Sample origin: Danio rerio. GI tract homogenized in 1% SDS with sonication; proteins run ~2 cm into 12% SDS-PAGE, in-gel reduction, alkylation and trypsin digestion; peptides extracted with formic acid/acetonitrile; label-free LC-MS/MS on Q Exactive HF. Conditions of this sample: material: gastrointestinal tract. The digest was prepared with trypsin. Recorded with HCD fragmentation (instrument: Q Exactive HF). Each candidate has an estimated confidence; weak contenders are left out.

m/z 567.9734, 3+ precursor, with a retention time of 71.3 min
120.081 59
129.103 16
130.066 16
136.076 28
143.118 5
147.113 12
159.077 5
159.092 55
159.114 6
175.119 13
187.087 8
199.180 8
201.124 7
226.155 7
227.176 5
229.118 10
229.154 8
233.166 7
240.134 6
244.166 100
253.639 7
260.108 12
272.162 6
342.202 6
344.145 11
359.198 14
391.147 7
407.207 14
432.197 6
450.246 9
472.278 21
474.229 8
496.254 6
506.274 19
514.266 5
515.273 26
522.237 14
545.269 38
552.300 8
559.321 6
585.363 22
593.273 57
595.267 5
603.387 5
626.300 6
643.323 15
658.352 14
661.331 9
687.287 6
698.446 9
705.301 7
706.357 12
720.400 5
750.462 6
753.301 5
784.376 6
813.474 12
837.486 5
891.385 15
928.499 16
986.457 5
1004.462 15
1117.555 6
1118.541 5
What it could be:
  EKGQAFLDDLILDPK (99%)
Modifications: none; Molecular formula: C77H124N18O25; Theoretical neutral mass: 1700.8985 Da; Precursor error: -0.1 ppm; Bonds covered: 9 of 14; Organism: Danio rerio; Measured neutral mass: 1700.898 Da; Residues the ladder does not order: E1-A5, L12-D13
Peak identities: 147.113 = y1; 244.166 = y2; 472.278 = y4; 585.363 = y5; 698.446 = y6; 813.474 = y7; 928.499 = y8; 514.266 = b5; 661.331 = b6; 1004.462 = b9; 1117.555 = b10; 129.103 = y1-H2O; 226.155 = y2-H2O; 240.134 = b2-H2O; 496.254 = b5-H2O; 643.323 = b6-H2O; 986.457 = b9-H2O; 342.202 = internal DLI; 344.145 = internal LDD; 120.081 = imm(F)